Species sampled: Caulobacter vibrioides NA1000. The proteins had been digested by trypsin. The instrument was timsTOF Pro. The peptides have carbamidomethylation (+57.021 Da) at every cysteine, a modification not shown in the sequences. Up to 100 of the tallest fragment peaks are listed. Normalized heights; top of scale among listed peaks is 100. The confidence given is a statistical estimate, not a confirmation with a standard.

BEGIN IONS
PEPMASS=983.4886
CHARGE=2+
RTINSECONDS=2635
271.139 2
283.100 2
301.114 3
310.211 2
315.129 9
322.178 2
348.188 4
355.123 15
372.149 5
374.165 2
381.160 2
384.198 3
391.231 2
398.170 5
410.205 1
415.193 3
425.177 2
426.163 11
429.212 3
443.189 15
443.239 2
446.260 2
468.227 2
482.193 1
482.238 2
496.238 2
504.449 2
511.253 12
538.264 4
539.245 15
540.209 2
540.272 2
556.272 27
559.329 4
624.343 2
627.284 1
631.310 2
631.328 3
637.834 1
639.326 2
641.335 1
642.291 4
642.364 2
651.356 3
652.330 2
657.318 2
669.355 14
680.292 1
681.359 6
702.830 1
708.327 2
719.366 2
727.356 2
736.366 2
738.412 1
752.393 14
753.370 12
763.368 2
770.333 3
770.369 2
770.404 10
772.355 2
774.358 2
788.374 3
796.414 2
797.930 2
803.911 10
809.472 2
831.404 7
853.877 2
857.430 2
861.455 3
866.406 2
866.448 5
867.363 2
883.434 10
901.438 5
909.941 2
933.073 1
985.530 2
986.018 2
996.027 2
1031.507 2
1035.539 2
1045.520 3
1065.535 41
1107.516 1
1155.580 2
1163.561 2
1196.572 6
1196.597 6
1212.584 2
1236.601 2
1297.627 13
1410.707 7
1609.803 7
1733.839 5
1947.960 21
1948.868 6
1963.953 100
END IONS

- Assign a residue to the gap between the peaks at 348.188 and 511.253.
  gap=163.065; residue=tyrosine (Y); residue mass=163.063

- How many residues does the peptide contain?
  A total of 18 residues.

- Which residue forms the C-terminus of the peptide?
  Lysine [K].

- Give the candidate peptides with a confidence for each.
  QGDAAILTMPTWGLYNSK 99%

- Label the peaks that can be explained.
  283.100 -> b3-H2O, 301.114 -> b3, 315.129 -> int. GDAA, 348.188 -> y3, 355.123 -> b4-NH3, 372.149 -> b4, 415.193 -> a5, 425.177 -> b5-H2O, 426.163 -> b5-NH3, 443.189 -> b5, 511.253 -> y4, 538.264 -> b6-H2O, 539.245 -> b6-NH3, 556.272 -> b6, 624.343 -> y5, 651.356 -> b7-H2O, 652.330 -> b7-NH3, 669.355 -> b7, 681.359 -> y6, 752.393 -> b8-H2O, 753.370 -> b8-NH3, 770.404 -> b8, 797.930 -> y14++, 883.434 -> b9-H2O, 901.438 -> b9, 1065.535 -> y9, 1196.572 -> y10, 1297.627 -> y11, 1410.707 -> y12

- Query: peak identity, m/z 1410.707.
  It is y12 at m/z 1410.707: the last 12 residues (LTMPTWGLYNSK), charge 1+.

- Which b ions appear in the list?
  b3, b4, b5, b6, b7, b8 and b9.